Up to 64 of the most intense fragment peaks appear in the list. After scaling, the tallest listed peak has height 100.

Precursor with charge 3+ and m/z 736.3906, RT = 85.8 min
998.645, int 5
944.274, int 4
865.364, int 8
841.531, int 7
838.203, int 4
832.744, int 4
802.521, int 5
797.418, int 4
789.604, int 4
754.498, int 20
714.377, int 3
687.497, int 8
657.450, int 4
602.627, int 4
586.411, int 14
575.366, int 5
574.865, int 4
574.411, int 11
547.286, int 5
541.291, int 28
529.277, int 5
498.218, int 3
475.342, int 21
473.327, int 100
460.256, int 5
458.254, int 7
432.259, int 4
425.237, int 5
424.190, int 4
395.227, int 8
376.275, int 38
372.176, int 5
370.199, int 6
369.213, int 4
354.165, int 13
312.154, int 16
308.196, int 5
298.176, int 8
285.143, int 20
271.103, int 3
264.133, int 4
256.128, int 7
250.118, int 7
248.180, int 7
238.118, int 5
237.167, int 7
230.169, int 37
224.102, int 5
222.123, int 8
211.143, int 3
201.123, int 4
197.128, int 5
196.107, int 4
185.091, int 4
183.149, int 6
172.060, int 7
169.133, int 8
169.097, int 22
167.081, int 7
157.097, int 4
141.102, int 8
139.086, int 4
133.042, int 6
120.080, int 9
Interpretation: (+229.16)-NNT(+79.97)PEC(+57.02)LAPVDLVVK(+229.16) - 99%
Mass error: +1.1 ppm
Backbone bonds with an ion: 8 of 14
Organism: Homo sapiens
Marked peaks: 133.042 is immonium C(cam), 230.169 is tag ion, 312.154 is internal PVD, 376.275 is y1, 425.237 is internal PVDL, 458.254 is b2, 475.342 is y2, 541.291 is b3-H3PO4, 574.411 is y3, 687.497 is y4, 802.521 is y5, 865.364 is b5, 998.645 is y7

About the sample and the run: The sample under study is from Homo sapiens. Conditions of this sample: material: biliary tract cancer cells; strain: KKU-213; time: 30 min; extract: Fe(III)-IMAC phosphopeptide enrichment. Digest: trypsin. Run on Q Exactive.